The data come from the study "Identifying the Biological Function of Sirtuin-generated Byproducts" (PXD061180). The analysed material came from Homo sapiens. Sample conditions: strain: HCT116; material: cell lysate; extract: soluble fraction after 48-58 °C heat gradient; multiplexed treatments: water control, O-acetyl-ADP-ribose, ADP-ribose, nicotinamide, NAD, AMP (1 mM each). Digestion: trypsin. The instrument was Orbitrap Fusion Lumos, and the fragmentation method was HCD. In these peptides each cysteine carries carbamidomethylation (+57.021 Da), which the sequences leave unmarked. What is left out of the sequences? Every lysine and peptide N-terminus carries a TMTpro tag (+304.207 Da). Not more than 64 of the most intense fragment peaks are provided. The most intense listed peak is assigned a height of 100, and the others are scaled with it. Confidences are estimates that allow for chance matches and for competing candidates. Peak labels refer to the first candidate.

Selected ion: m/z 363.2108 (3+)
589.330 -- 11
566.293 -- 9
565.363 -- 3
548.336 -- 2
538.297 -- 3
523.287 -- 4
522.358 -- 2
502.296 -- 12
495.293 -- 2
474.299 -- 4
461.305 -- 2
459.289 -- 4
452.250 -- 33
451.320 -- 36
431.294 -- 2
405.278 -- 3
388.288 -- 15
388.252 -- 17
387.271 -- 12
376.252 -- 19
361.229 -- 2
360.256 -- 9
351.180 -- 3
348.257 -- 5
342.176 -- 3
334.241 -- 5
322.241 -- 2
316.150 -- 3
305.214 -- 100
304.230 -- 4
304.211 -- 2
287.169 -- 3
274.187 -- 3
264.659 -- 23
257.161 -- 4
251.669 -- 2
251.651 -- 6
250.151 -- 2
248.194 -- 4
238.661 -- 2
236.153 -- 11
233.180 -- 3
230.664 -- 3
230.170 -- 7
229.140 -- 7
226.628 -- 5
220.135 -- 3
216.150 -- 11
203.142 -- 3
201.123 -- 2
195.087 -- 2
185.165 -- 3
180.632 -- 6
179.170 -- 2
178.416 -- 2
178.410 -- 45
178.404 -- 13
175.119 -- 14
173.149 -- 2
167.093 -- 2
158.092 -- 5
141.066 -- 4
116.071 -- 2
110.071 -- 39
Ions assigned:
110.071,immonium H
158.092,y1-NH3
175.119,y1
250.151,b2++
251.651,y4++
257.161,y2-NH3
274.187,y2
305.214,intact tag
316.150,internal-SDL
334.241,a1
342.176,b4-H2O++
351.180,b4++
387.271,y3
502.296,y4
589.330,y5
Peptide: GHSDLVR
How sure: 0.98
Not ruled out: none close
Molecular formula: C40[13C]7H79N13[15N]2O14
Error: -0.1 ppm
Intensity explained: 38%
Cleavages seen: 5 of 6
Protein: Ribosome biogenesis protein BOP1 (BOP1, Q14137)
Location: 411-417
Order taken from the database: G1-H2